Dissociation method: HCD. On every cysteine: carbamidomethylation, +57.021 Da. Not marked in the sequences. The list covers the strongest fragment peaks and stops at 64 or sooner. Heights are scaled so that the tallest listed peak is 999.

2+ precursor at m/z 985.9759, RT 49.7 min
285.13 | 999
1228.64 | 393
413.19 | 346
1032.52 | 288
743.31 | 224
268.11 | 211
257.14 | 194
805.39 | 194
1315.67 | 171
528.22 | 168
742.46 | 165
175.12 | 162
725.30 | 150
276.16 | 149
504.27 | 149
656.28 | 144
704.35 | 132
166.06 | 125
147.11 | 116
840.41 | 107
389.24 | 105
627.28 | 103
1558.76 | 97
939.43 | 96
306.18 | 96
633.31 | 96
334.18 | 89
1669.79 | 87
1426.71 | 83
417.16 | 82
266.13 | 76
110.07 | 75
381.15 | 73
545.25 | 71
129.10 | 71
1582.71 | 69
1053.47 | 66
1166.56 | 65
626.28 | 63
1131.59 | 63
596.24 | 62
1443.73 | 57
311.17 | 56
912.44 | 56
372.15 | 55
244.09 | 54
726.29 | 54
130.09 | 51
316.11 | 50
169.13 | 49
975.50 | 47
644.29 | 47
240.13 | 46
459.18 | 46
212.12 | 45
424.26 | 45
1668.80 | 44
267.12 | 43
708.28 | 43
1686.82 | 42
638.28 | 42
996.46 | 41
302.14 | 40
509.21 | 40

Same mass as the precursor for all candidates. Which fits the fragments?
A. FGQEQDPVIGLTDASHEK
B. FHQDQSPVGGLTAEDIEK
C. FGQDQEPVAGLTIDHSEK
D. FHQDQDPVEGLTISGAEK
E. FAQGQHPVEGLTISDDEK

Candidate B. Matched b and y ions per candidate: 4 for A, 26 for B, 3 for C, 11 for D and 4 for E.

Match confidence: 0.99
Fragment annotation: y1+ +K at 147.11 | y2+ +E at 276.16 | y3+ +I at 389.24 | y4+ +D at 504.27 | y5+ +E at 633.31 | y6+ +A at 704.35 | y7+ +T at 805.39 | y9+ +GL at 975.50 | y10+ +G at 1032.52 | y11+ +V at 1131.59 | y12+ +P at 1228.64 | y13+ +S at 1315.67 | y14+ +Q at 1443.73 | y15+ +D at 1558.76 | y16+ +Q at 1686.82 | y17++ +H at 912.44 | b2+ +FH at 285.13 | b3+ +Q at 413.19 | b4+ +D at 528.22 | b5+ +Q at 656.28 | b6+ +S at 743.31 | b8+ +PV at 939.43 | b9+ +G at 996.46 | b10+ +G at 1053.47 | b11+ +L at 1166.56 | b15+ at 1582.71 | y1-H2O+ at 129.10 | y1-NH3+ at 130.09 | y14-NH3+ at 1426.71 | y16-H2O+ at 1668.80 | y16-NH3+ at 1669.79 | b2-H2O+ at 267.12 | b6-H2O+ at 725.30 | b6-NH3+ at 726.29 | a2+ at 257.14 | int QD at 244.09 | int HQ at 266.13 | int TAE at 302.14 | int PVGG at 311.17 | int AED at 316.11 | int QDQ at 372.15 | int HQD at 381.15 | int TAED at 417.16 | int PVGGL at 424.26 | int QDQS at 459.18 | int HQDQ at 509.21 | immonium H at 110.07